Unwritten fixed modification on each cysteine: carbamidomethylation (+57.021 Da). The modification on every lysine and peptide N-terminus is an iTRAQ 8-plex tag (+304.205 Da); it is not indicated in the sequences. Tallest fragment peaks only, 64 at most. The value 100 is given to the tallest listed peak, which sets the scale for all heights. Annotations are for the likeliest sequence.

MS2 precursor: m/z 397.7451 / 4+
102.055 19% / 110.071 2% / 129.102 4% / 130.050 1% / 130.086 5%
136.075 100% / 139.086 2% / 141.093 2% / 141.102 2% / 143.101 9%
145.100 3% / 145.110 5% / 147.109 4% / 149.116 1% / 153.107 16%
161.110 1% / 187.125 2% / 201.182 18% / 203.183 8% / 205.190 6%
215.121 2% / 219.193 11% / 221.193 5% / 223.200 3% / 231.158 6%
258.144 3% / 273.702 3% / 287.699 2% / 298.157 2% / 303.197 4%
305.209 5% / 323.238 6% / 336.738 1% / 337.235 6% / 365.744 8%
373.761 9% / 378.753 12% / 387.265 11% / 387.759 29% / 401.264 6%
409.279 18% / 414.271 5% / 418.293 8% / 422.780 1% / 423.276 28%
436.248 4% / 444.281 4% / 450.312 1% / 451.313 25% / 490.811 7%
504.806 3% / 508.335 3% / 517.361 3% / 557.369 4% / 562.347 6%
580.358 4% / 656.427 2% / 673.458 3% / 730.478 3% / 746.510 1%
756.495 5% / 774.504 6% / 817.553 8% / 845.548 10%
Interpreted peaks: 451.31 is y1; 580.36 is y2; 231.16 is b1++; 287.70 is b2++; 673.46 is b3; 337.24 is b3++; 774.50 is b4; 387.76 is b4++; 845.55 is b5; 423.28 is b5++; 504.81 is b6++; 562.35 is y2-H2O; 557.37 is b2-NH3; 656.43 is b3-NH3; 756.50 is b4-H2O; 378.75 is b4-H2O++; 414.27 is b5-H2O++; 746.51 is a4; 817.55 is a5; 102.06 is imm(E); 136.08 is imm(Y); 305.21 is intact tag
Rank 1: RLVTAYEK
Reliability: 99%
Modified residues: only the fixed ones; Molecular formula: C58[13C]14H122N18[15N]2O19; Calculated monoisotopic mass: 1586.9606 Da; Error: -5.8 ppm; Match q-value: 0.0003; Species: Ctenopharyngodon idella

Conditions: The enzyme used for digestion was trypsin. Source instrument: Q Exactive.